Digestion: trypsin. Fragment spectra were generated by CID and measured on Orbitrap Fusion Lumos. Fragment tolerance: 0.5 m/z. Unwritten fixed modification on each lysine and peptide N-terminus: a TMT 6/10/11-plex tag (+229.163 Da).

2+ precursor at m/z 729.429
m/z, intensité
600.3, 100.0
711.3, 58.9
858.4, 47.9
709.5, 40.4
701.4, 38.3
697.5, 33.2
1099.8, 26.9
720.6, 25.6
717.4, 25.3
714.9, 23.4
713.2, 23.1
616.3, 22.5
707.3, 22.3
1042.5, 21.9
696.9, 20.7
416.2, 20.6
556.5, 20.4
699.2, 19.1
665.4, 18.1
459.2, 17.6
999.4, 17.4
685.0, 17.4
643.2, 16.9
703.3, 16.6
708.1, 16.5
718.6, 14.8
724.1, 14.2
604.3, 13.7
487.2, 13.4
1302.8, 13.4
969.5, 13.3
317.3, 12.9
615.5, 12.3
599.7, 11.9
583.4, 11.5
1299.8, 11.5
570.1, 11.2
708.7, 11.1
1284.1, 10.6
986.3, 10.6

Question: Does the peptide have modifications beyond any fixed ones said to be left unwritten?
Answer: No, none to report.

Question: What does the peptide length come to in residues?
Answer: Its length is 12 residues.

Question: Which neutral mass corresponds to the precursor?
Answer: By the relation M = (m/z − 1.00728) × 2, M is 1456.843 Da.

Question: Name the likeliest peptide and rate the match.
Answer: SVALEEGAILAR (confident)

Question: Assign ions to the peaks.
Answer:
416.2 b2
459.2 a3
487.2 b3
600.3 y6 or b4
701.4 a5
711.3 b5-H2O
720.6 prec-H2O++
858.4 y8
1042.5 y10

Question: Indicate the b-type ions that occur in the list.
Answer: b2 and b3.

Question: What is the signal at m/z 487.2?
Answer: For m/z 487.2, the assignment is b3: the first 3 residues (SVA), charge 1+.

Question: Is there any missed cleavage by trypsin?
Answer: No missed sites.